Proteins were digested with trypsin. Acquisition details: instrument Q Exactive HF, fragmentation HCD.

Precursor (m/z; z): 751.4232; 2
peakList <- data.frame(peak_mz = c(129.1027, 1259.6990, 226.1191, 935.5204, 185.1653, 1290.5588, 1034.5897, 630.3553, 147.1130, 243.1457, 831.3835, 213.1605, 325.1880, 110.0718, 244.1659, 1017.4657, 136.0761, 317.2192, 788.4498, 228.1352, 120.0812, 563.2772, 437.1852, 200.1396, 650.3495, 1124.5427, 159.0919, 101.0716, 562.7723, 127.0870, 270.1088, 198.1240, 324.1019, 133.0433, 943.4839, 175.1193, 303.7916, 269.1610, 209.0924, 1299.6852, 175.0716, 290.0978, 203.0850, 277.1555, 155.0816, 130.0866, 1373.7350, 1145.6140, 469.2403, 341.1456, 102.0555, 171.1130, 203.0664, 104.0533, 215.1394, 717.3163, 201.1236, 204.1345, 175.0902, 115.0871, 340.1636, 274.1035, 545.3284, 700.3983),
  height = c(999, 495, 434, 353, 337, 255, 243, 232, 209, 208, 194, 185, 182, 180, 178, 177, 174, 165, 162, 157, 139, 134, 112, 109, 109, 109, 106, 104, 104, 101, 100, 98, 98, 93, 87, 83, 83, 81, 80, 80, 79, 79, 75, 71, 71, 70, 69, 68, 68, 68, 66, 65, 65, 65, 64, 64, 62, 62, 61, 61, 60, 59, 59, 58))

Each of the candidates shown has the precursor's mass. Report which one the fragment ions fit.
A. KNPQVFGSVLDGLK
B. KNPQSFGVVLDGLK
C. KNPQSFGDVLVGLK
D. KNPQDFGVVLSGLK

Candidate A, KNPQVFGSVLDGLK. Per candidate, the matched b and y ions number 10 for A, 8 for B, 7 for C and 7 for D.

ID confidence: firm
Annotation: 101.07 [imm. Q], 120.08 [imm. F], 129.10 [y1-H2O], 130.09 [y1-NH3], 147.11 [y1], 226.12 [b2-NH3], 243.15 [b2], 317.22 [y3], 325.19 [internal-PQV], 340.16 [internal-NPQ], 545.33 [y5], 630.36 [y12²⁺], 788.45 [y8], 935.52 [y9], 1034.59 [y10], 1145.61 [y11-NH3], 1259.70 [y12], 1373.74 [y13]